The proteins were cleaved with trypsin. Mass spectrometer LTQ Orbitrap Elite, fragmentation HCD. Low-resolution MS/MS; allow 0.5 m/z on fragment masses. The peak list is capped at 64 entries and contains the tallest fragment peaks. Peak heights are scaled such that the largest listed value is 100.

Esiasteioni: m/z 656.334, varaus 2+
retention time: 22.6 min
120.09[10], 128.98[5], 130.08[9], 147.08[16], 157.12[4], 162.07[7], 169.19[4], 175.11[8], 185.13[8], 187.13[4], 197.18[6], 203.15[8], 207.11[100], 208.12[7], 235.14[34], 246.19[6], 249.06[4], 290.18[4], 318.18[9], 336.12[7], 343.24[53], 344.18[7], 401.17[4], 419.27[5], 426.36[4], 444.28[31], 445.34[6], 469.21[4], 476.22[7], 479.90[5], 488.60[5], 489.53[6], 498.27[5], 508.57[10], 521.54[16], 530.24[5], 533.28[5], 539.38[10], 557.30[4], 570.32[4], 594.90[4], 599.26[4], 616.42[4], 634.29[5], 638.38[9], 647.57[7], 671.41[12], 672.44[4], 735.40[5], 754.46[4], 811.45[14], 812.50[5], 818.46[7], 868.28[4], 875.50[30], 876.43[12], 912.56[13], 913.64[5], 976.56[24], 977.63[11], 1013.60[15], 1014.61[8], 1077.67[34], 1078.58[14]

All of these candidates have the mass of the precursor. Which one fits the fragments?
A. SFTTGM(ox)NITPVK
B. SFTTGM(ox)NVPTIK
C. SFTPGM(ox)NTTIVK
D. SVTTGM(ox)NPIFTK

Answer: A, SFTTGM(ox)NITPVK. How many b and y ions does each candidate match? 15 for A, 11 for B, 8 for C and 3 for D.

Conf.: 99%
What each peak is:
147.08: y1
246.19: y2
343.24: y3
444.28: y4
557.30: y5
671.41: y6
818.46: y7
875.50: y8
976.56: y9
1077.67: y10
235.14: b2
336.12: b3
868.28: b8
130.08: y1-17
426.36: y4-18
318.18: b3-18
419.27: b4-18
476.22: b5-18
207.11: a2
539.38: y5-18 or y10^2
120.09: imm. F
445.34: y4+i
672.44: y6+i
876.43: y8+i
977.63: y9+i
1078.58: y10+i